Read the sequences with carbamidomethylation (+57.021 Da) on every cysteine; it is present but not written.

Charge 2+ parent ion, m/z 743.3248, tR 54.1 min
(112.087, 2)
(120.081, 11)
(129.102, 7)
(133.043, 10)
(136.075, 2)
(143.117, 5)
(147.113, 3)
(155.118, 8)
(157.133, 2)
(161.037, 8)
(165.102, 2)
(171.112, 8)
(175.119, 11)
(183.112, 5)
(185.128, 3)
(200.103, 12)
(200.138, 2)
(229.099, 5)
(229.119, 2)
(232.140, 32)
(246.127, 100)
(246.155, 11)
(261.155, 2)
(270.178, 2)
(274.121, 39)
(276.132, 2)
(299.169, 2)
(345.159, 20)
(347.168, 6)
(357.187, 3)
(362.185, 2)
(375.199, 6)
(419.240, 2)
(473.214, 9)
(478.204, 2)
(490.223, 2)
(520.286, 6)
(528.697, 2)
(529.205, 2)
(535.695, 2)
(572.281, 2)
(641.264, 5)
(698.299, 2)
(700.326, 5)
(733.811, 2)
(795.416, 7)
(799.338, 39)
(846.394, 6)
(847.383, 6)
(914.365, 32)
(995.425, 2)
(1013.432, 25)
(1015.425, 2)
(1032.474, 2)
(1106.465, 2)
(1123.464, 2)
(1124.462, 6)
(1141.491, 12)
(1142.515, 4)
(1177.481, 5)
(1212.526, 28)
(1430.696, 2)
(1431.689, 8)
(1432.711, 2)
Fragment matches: 175.119 y1, 232.140 y2, 347.168 y3, 478.204 y4, 641.264 y5, 799.338 y7, 914.365 y8, 1013.432 y9, 1141.491 y10, 1212.526 y11, 274.121 b2, 345.159 b3, 473.214 b4, 572.281 b5, 995.425 y9-H2O, 1124.462 y10-NH3, 133.043 a1, 246.127 a2, 157.133 int IA-CO, 185.128 int IA, 200.103 int AQ, 299.169 int AQV, 112.087 imm. R-NH3, 136.075 imm. Y
Matches:
1. CIAQVDGTYMDGR (prob. 99%)
PTMs: only the fixed ones | Formula: C60H96N18O22S2 | Explained intensity: 71% | Organism: Saccharomyces cerevisiae | Residues the ladder does not order: C1-I2, G7-T8

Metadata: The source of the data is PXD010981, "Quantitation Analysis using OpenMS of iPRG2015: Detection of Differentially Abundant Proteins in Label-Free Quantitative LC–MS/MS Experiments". The sample was obtained from Saccharomyces cerevisiae. Benchmark study testing how statistical analysis affects the detection of differentially abundant proteins in label-free LC-MS/MS. Four samples with a constant yeast tryptic digest background were spiked with six proteins at different known amounts, and each sample was analysed in three acquisitions. This project holds the OpenMS analysis exported to mzTab. Recorded for this sample: strain: S288c (ATCC 204508); material: tryptic digest of whole cells with spiked-in protein digests; spike-in mixture: sample 1. Digestion protease: trypsin. Instrument: Q Exactive, HCD.